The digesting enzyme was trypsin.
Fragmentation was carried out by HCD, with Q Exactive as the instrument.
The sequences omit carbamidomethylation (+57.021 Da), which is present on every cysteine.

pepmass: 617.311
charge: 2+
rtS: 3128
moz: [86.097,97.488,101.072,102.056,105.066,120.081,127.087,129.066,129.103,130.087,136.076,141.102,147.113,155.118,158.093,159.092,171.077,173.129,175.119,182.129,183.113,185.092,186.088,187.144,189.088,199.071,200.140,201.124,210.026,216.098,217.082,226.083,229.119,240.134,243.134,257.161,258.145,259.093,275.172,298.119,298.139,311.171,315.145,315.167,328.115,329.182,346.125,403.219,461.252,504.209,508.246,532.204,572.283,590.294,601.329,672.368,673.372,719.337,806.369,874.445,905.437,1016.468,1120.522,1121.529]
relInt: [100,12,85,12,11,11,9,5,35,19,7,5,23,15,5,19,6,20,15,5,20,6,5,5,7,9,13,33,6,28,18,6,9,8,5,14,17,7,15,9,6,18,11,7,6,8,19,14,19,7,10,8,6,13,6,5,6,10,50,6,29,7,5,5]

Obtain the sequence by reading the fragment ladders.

Precursor: m/z 617.311; charge: 2+; neutral mass: 1232.607 Da.

The y ions, taken from the C-terminus, build up from water plus a proton (19.018):
y1 147.113: +128.095 = K
y2 275.172: +128.059 = Q
y3 461.252: +186.080 = W
y4 590.294: +129.042 = E
y5 719.337: +129.043 = E
y6 806.369: +87.032 = S
y7 905.437: +99.068 = V
y9 1120.522: +215.085 = possibly N + T, or Q + S
Step from the last y ion to MH+: 113.09 = L/I

b ions read from the N-terminal end; the starting point is a proton (1.007):
b2 201.124: +200.117 = possibly L/I + S, or T + V
b3 329.182: +128.058 = Q

Between the cleavages of b 201.124 and y 1120.522, by the precursor mass: 87.02 = S

The matched peptide is LSQVSEEWQK, calculated mass 1232.604 Da. The masses do not tell L from I, so that choice is not read from the ladders.

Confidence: 99%
Peak annotations:
147.113,y1
275.172,y2
461.252,y3
590.294,y4
719.337,y5
806.369,y6
905.437,y7
1120.522,y9
201.124,b2
329.182,b3
129.103,y1-H2O
130.087,y1-NH3
257.161,y2-H2O
258.145,y2-NH3
572.283,y4-H2O
1016.468,y8-NH3
508.246,y8-H2O^2
183.113,b2-H2O
311.171,b3-H2O
173.129,a2
189.088,int SE-CO
199.071,int SE-H2O
216.098,int SQ
217.082,int SE
259.093,int EE
315.145,int WQ
315.167,int SQV
328.115,int SEE-H2O
346.125,int SEE
532.204,int SEEW
86.097,Imm-L/I
101.072,Imm-Q
102.056,Imm-E
159.092,Imm-W
1121.529,y9 13C